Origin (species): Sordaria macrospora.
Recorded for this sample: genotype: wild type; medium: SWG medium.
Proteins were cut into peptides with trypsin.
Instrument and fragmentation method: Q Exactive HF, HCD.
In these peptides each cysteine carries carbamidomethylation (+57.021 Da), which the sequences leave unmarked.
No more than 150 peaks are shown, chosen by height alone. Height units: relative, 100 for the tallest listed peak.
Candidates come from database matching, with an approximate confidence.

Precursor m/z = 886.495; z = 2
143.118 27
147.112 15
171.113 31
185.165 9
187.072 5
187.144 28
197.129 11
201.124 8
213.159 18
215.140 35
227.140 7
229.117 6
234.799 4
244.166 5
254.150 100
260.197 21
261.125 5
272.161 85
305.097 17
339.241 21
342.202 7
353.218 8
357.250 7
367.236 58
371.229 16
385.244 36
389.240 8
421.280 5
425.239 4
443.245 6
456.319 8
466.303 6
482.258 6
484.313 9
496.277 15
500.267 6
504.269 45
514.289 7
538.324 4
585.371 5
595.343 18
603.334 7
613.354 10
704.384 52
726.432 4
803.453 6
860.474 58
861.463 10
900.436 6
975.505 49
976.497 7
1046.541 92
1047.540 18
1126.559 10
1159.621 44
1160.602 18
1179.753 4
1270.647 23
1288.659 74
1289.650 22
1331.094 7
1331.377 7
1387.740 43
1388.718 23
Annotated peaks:
* 147.112 = y1 +K
* 260.197 = y2 +I
* 389.240 = y3 +E
* 504.269 = y4 +D
* 603.334 = y5 +V
* 704.384 = y6 +T
* 803.453 = y7 +V
* 860.474 = y8 +G
* 975.505 = y9 +D
* 1046.541 = y10 +A
* 1159.621 = y11 +I
* 1288.659 = y12 +E
* 1387.740 = y13 +V
* 171.113 = b2 +GL
* 272.161 = b3 +T
* 385.244 = b4 +L
* 484.313 = b5 +V
* 613.354 = b6 +E
* 726.432 = b7 +I
* 371.229 = y3-18
* 1270.647 = y12-18
* 254.150 = b3-18
* 367.236 = b4-18
* 466.303 = b5-18
* 595.343 = b6-18
* 143.118 = a2
* 244.166 = a3
* 357.250 = a4
* 456.319 = a5
* 185.165 = internal LV-28
* 187.072 = internal AD
* 187.144 = internal LT-28
* 197.129 = internal LT-18
* 201.124 = internal VT
* 213.159 = internal LV
* 215.140 = internal LT
* 229.117 = internal VE
* 342.202 = internal LVE
* 1047.540 = y10 iso1
Rank 1: GLTLVEIADGVTVDEIK (99%)
Elemental formula: C78H134N18O28; Theoretical neutral mass: 1770.9615 Da; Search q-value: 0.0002; From protein: Succinyl-CoA:3-ketoacid-coenzyme A transferase (SMACR_05910, A0A8S8ZW97); Precursor neutral mass: 1770.975 Da; Residues the ladder does not order: G1-L2